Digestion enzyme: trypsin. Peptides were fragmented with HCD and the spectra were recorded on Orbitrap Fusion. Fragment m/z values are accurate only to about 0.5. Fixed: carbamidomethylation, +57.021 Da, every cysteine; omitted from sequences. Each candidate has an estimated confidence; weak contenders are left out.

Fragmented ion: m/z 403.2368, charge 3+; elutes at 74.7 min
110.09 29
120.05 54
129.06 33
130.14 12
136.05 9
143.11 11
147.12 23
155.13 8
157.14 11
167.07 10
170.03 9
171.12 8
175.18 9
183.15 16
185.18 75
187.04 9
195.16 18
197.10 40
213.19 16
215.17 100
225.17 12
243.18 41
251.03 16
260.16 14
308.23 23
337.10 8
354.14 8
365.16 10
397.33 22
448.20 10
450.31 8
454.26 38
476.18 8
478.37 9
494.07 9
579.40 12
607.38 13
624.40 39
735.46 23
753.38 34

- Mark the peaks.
  110.09 -> Imm-H, 129.06 -> y1-18, 147.12 -> y1, 185.18 -> a2, 195.16 -> b2-18, 213.19 -> b2, 243.18 -> y2-17, 260.16 -> y2, 454.26 -> y4, 607.38 -> y6-17, 624.40 -> y6, 735.46 -> y7-18, 753.38 -> y7

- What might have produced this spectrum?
  VLEIEGLGHLK (confidence 99%)

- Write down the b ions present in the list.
  b2.

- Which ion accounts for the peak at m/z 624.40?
  m/z 624.40 is labelled y6, which refers to the last 6 residues (GLGHLK), charge 1+.

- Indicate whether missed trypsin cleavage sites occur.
  None were missed.